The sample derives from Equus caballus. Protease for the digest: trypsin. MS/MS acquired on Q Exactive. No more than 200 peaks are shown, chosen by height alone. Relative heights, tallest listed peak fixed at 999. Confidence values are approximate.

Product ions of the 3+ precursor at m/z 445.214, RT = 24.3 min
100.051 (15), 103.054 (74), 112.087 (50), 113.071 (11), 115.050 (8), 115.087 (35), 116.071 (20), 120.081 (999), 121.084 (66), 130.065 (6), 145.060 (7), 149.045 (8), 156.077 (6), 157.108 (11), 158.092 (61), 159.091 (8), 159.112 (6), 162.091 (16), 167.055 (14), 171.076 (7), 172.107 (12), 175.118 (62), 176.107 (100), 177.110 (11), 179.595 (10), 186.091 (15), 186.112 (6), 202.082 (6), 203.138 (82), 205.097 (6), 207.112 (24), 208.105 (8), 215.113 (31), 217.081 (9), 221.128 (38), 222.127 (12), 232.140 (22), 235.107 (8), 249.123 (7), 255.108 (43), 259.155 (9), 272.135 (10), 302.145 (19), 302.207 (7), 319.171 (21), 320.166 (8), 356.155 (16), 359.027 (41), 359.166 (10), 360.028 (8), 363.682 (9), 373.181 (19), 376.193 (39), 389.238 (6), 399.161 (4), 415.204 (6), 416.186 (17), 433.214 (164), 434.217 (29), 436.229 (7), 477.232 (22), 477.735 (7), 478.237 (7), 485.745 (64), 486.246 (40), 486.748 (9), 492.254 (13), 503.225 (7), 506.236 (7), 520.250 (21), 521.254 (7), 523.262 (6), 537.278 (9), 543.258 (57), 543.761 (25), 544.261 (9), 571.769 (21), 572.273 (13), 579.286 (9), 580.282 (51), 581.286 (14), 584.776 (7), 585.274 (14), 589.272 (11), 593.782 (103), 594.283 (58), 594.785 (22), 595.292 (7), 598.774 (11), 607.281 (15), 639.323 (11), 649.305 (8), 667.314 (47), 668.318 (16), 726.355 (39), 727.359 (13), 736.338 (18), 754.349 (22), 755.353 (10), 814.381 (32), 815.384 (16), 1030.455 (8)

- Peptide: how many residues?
  Residues: 12.

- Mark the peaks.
  112.09 immonium R-NH3, 115.05 internal GG, 120.08 immonium F, 121.08 immonium F iso1, 145.06 internal GS, 157.11 y1-H2O, 158.09 y1-NH3, 175.12 y1, 179.60 y4-H2O²⁺, 202.08 internal GGS, 205.10 internal FG, 207.11 internal FS-CO, 208.11 y5-H2O²⁺, 215.11 y2-NH3, 217.08 internal TD, 221.13 a2, 232.14 y2, 235.11 internal FS, 249.12 b2, 272.14 internal DR, 302.15 y3-NH3, 319.17 y3, 359.17 y4-NH3, 373.18 internal TDR, 376.19 y4, 415.20 y5-H2O, 416.19 y5-NH3, 433.21 y5, 434.22 y5 iso1, 477.23 y9-NH3²⁺, 477.74 y9-NH3²⁺ iso1, 478.24 y9-NH3²⁺ iso2, 485.75 y9²⁺, 486.25 y9²⁺ iso1, 486.75 y9²⁺ iso2, 492.25 a4, 503.23 b4-NH3, 506.24 internal DRFS, 520.25 b4, 521.25 b4 iso1, 543.26 y10²⁺, 543.76 y10²⁺ iso1, 544.26 y10²⁺ iso2, 580.28 y6, 581.29 y6 iso1, 584.78 y11-H2O²⁺, 585.27 y11-NH3²⁺, 593.78 y11²⁺, 594.28 y11²⁺ iso1, 594.79 y11²⁺ iso2, 595.29 y11²⁺ iso3, 639.32 a5, 649.31 b5-H2O, 667.31 b5, 668.32 b5 iso1, 726.36 a6, 727.36 a6 iso1, 736.34 b6-H2O, 754.35 b6, 755.35 b6 iso1, 814.38 y8, 815.38 y8 iso1

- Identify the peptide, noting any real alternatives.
  FTDRFSFGGSGR [very high]

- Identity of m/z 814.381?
  The signal at m/z 814.381 corresponds to y8, namely the last 8 residues (FSFGGSGR), charge 1+.